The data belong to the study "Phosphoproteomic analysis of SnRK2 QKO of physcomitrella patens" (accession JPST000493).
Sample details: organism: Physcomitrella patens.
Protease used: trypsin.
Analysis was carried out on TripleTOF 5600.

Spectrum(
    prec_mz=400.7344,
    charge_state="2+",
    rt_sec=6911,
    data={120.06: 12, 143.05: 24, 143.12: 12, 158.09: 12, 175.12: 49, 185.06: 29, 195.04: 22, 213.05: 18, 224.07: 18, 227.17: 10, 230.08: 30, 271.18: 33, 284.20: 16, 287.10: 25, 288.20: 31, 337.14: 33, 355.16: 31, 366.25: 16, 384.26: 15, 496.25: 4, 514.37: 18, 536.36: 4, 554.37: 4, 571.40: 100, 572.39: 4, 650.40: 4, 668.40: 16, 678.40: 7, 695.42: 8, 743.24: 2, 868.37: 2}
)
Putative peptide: NDGIILR - toss-up, 45%; NDGILLR - toss-up, 45%
These differ only by I and L, which have the same mass.
Measured neutral mass: 799.454 Da
Explained peaks (top candidate): y1-NH3 at 158.09, y1 at 175.12, b2-NH3 at 213.05, b2 at 230.08, y2-NH3 at 271.18, int. GII at 284.20, b3 at 287.10, y2 at 288.20, y3-NH3 at 384.26, y4 at 514.37, y5-NH3 at 554.37, y5 at 571.40